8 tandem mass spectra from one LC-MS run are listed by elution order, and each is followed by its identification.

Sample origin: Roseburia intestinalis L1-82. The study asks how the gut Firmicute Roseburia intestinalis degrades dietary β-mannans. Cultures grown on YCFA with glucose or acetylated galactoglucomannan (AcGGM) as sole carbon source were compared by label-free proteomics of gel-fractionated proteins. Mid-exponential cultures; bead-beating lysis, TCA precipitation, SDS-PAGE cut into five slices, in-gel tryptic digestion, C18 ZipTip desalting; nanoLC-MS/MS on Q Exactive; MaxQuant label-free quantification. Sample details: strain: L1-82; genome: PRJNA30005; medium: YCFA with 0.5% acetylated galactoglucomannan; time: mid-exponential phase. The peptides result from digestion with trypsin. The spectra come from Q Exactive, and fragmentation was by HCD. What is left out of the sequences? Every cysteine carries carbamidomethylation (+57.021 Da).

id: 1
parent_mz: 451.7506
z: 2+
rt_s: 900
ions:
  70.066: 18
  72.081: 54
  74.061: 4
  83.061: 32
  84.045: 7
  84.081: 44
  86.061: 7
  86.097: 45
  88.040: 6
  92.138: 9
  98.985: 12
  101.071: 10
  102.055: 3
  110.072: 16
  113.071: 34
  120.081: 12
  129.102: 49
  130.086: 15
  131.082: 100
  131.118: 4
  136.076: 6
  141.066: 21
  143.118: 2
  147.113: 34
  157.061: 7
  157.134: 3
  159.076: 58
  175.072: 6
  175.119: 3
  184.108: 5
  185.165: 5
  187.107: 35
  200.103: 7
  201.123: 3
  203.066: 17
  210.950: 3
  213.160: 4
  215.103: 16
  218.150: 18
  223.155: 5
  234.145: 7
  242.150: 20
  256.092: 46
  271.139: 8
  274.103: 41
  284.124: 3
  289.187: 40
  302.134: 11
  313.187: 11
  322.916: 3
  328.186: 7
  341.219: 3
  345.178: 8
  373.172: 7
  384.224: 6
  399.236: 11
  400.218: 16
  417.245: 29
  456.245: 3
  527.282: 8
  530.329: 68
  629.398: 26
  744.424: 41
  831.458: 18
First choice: ASDVLQAAK (0.99)
Interpreted peaks: 147.113 y1, 218.150 y2, 289.187 y3, 417.245 y4, 530.329 y5, 629.398 y6, 744.424 y7, 831.458 y8, 159.076 b2, 274.103 b3, 373.172 b4, 129.102 y1-H2O, 130.086 y1-NH3, 201.123 y2-NH3, 399.236 y4-H2O, 400.218 y4-NH3, 141.066 b2-H2O, 256.092 b3-H2O, 131.082 a2, 345.178 a4, 175.072 SD-CO internal, 185.165 VL-CO internal, 187.107 DV-CO internal, 200.103 QA internal, 203.066 SD internal, 213.160 VL internal, 215.103 DV internal, 242.150 LQ internal, 271.139 QAA internal, 284.124 SDV-H2O internal, 302.134 SDV internal, 313.187 LQA internal, 328.186 DVL internal, 341.219 VLQ internal, 384.224 LQAA internal, 456.245 DVLQ internal, 72.081 Imm-V, 84.045 Imm-Q-NH3, 84.081 Imm-K-NH3, 86.097 Imm-L/I, 88.040 Imm-D, 101.071 Imm-Q

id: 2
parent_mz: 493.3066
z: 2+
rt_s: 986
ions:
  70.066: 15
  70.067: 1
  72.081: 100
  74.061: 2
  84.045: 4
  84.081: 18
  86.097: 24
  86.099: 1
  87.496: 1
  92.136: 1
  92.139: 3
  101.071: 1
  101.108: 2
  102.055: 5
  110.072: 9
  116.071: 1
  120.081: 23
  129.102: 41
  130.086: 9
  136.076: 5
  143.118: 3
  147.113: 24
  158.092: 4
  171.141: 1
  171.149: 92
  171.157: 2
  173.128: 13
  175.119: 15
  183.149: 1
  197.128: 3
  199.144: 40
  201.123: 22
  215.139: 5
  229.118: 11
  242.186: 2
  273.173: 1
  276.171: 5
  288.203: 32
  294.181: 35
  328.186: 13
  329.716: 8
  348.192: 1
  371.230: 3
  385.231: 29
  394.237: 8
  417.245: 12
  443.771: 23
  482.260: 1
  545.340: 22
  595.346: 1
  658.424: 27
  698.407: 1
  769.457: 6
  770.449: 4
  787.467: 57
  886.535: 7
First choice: VVELKEIR (0.99)
Interpreted peaks: 175.119 y1, 288.203 y2, 417.245 y3, 545.340 y4, 273.173 y4²⁺, 658.424 y5, 329.716 y5²⁺, 787.467 y6, 394.237 y6²⁺, 886.535 y7, 443.771 y7²⁺, 199.144 b2, 328.186 b3, 698.407 b6, 158.092 y1-NH3, 769.457 y6-H2O, 385.231 y6-H2O²⁺, 171.149 a2, 201.123 VE-CO internal, 229.118 VE internal, 242.186 LK internal, 371.230 ELK internal, 72.081 Imm-V, 84.045 Imm-E-H2O, 84.081 Imm-K-NH3, 86.097 Imm-L/I, 101.108 Imm-K, 102.055 Imm-E

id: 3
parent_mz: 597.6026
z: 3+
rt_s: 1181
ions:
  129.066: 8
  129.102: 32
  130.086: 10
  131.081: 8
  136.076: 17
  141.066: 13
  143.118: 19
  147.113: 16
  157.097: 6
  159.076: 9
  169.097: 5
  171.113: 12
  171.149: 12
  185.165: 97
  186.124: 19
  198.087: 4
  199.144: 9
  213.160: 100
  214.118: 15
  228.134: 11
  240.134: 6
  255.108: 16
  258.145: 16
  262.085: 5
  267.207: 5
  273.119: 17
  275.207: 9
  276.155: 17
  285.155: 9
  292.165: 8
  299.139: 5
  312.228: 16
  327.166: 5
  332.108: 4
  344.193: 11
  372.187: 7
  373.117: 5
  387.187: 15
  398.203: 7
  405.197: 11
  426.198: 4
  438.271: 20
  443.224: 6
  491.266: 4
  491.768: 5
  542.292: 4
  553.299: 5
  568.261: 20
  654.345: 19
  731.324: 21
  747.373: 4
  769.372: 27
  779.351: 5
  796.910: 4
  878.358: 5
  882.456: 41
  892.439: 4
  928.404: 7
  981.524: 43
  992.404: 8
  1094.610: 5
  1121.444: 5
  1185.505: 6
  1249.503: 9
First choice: GTNVAVGAENM[Oxidation]YYEEK (0.99)
Interpreted peaks: 147.113 y1, 276.155 y2, 405.197 y3, 568.261 y4, 731.324 y5, 878.358 y6, 992.404 y7, 1121.444 y8, 1249.503 y10, 159.076 b2, 273.119 b3, 372.187 b4, 443.224 b5, 542.292 b6, 129.102 y1-H2O, 130.086 y1-NH3, 258.145 y2-H2O, 387.187 y3-H2O, 928.404 y7-CH4SO, 1185.505 y10-CH4SO, 141.066 b2-H2O, 255.108 b3-H2O, 426.198 b5-NH3, 131.081 a2, 344.193 a4, 228.134 AVG internal, 285.155 NVA internal, 136.076 Imm-Y
Probably mixed in: VLVLDTDYKK [z=2] - 213.160 b2, 275.207 y2, 312.228 b3, 438.271 y3, 553.299 y4, 654.345 y5, 769.372 y6, 882.456 y7, 981.524 y8, 1094.610 y9

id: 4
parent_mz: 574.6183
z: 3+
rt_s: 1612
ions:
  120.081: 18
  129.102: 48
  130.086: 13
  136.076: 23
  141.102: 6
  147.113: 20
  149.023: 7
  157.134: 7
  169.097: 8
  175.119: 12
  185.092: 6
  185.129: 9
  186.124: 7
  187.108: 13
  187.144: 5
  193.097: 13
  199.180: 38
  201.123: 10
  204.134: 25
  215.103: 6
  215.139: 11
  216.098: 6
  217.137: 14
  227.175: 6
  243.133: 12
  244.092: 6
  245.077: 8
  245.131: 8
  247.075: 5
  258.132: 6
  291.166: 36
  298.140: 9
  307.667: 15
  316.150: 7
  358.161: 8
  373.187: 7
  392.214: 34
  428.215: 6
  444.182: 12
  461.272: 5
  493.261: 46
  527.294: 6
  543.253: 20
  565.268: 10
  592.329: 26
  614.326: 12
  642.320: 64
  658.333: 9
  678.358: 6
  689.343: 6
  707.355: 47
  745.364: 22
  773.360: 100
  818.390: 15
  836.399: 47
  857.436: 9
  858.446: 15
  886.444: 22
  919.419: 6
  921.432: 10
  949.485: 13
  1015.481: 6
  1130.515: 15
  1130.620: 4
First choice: DGDRVVMIEDVTTSGK (0.99)
Interpreted peaks: 147.113 y1, 204.134 y2, 291.166 y3, 392.214 y4, 493.261 y5, 592.329 y6, 707.355 y7, 836.399 y8, 949.485 y9, 444.182 b4, 543.253 b5, 642.320 b6, 773.360 b7, 886.444 b8, 1015.481 b9, 1130.515 b10, 129.102 y1-H2O, 130.086 y1-NH3, 186.124 y2-H2O, 187.108 y2-NH3, 689.343 y7-H2O, 818.390 y8-H2O, 614.326 a6, 745.364 a7, 858.446 a8, 201.123 VT internal, 215.103 DV internal, 215.139 IE-CO internal, 217.137 MI-CO internal, 243.133 IE internal, 245.077 ED internal, 245.131 MI internal, 298.140 DVT-H2O internal, 316.150 DVT internal, 358.161 IED internal

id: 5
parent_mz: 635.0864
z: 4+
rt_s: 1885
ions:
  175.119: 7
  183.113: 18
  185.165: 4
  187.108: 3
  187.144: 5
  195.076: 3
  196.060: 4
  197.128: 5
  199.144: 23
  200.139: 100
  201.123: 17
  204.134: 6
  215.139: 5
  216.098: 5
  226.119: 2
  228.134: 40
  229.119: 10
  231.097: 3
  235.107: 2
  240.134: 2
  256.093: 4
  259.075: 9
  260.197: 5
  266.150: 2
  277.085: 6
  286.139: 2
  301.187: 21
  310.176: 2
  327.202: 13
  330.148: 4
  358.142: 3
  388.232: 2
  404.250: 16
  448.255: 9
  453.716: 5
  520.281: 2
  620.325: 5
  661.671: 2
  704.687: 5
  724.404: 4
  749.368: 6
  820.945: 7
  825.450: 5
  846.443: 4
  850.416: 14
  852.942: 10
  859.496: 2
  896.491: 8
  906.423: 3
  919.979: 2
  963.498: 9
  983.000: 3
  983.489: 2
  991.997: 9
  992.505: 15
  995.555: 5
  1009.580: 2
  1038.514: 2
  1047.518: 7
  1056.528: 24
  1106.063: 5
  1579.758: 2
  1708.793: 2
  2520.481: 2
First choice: NIVVEGSFTIRDDKLTETDGSIK (0.99)
Interpreted peaks: 260.197 y2, 404.250 y4, 620.325 y6, 749.368 y7, 850.416 y8, 963.498 y9, 919.979 y16²⁺, 991.997 y18²⁺, 661.671 y18³⁺, 1056.528 y19²⁺, 704.687 y19³⁺, 1106.063 y20²⁺, 228.134 b2, 327.202 b3, 846.443 b8, 983.000 y18-H2O²⁺, 983.489 y18-NH3²⁺, 1047.518 y19-H2O²⁺, 310.176 b3-NH3, 200.139 a2, 183.113 SI-H2O internal, 187.144 TI-CO internal, 197.128 TI-H2O internal, 199.144 VV internal, 201.123 SI internal, 215.139 TI internal, 229.119 VE internal, 231.097 TE internal, 235.107 SF internal, 286.139 VEG internal, 992.505 y18²⁺ iso1

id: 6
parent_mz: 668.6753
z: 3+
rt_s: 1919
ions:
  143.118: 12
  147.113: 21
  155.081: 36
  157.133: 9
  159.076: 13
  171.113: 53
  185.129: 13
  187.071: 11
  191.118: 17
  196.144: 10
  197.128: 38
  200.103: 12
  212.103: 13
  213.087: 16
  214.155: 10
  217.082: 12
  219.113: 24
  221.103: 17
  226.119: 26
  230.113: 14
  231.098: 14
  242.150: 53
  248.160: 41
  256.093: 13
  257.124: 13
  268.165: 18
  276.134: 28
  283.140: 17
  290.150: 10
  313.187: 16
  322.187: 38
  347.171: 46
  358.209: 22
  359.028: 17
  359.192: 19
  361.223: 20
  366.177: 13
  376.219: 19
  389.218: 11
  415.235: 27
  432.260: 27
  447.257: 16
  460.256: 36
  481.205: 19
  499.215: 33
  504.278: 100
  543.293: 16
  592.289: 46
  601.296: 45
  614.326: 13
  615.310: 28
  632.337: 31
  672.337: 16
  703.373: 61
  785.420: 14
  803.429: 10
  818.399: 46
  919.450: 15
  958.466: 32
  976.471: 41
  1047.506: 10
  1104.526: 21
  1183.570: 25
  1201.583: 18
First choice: LGAFALTEPGAGTDAQGAQTK (0.99)
Interpreted peaks: 147.113 y1, 248.160 y2, 376.219 y3, 447.257 y4, 504.278 y5, 632.337 y6, 703.373 y7, 818.399 y8, 919.450 y9, 976.471 y10, 1047.506 y11, 1104.526 y12, 1201.583 y13, 601.296 y13²⁺, 171.113 b2, 242.150 b3, 389.218 b4, 460.256 b5, 803.429 b8, 358.209 y3-H2O, 359.192 y3-NH3, 614.326 y6-H2O, 615.310 y6-NH3, 958.466 y10-H2O, 1183.570 y13-H2O, 592.289 y13-H2O²⁺, 785.420 b8-H2O, 143.118 a2, 214.155 a3, 361.223 a4, 432.260 a5, 155.081 PG internal, 157.133 AL-CO internal, 159.076 GT internal, 185.129 AL internal, 187.071 DA internal, 191.118 AF-CO internal, 200.103 AQ internal, 212.103 QT-H2O internal, 213.087 TE-H2O internal, 217.082 TD internal, 219.113 AF internal, 226.119 PGA internal, 230.113 QT internal, 231.098 TE internal, 257.124 AQG internal, 276.134 GAF internal, 283.140 PGAG internal, 290.150 AFA internal, 347.171 GAFA internal, 499.215 PGAGTD internal

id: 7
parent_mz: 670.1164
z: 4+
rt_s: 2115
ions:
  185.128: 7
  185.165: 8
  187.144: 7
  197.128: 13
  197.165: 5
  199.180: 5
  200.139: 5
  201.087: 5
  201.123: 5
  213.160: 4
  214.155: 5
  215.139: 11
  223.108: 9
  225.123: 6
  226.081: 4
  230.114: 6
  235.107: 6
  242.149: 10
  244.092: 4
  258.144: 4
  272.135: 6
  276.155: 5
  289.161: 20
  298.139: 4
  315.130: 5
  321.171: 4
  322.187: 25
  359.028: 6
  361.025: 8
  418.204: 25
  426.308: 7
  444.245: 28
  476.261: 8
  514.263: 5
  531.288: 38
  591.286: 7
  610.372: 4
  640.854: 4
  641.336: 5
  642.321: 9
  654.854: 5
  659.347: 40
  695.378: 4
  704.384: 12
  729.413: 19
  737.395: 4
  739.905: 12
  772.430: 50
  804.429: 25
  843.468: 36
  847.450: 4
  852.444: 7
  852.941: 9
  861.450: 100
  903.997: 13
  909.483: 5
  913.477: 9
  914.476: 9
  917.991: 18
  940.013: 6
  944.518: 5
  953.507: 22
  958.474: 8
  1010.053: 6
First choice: EVKRPDRDAQLVAENIALQLENR (0.99)
Interpreted peaks: 289.161 y2, 418.204 y3, 531.288 y4, 659.347 y5, 772.430 y6, 843.468 y7, 610.372 b5, 654.854 b11²⁺, 704.384 b12²⁺, 739.905 b13²⁺, 804.429 b14²⁺, 861.450 b15²⁺, 917.991 b16²⁺, 953.507 b17²⁺, 1010.053 b18²⁺, 272.135 y2-NH3, 514.263 y4-NH3, 641.336 y5-H2O, 642.321 y5-NH3, 321.171 y5-H2O²⁺, 695.378 b12-H2O²⁺, 852.444 b15-H2O²⁺, 852.941 b15-NH3²⁺, 909.483 b16-NH3²⁺, 201.123 a2, 185.128 IA internal, 185.165 LV-CO internal, 201.087 AE internal, 213.160 LV internal, 214.155 QL-CO internal, 226.081 EN-H2O internal, 242.149 QL internal, 244.092 EN internal, 315.130 DAQ internal

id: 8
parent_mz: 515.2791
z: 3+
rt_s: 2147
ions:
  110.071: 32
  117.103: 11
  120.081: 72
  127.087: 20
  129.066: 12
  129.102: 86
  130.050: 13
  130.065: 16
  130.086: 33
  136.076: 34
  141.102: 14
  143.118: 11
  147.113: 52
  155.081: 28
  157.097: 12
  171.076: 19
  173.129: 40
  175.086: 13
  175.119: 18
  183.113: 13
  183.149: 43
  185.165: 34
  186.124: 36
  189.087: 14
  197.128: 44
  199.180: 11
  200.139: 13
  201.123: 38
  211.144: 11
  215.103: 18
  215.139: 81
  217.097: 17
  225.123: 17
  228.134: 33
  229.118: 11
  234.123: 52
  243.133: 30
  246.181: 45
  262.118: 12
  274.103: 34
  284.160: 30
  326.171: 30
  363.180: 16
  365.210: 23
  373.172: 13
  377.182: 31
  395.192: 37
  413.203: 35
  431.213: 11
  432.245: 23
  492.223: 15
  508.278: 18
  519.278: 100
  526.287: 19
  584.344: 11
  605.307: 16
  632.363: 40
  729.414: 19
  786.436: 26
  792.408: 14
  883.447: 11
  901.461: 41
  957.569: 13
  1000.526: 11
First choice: EITSIVDGPISGEVK (0.99)
Interpreted peaks: 147.113 y1, 246.181 y2, 432.245 y4, 519.278 y5, 632.363 y6, 729.414 y7, 365.210 y7²⁺, 786.436 y8, 901.461 y9, 1000.526 y10, 243.133 b2, 431.213 b4, 129.102 y1-H2O, 130.086 y1-NH3, 883.447 y9-H2O, 225.123 b2-H2O, 326.171 b3-H2O, 413.203 b4-H2O, 526.287 b5-H2O, 215.139 a2, 274.103 SGE internal, 373.172 SGEV internal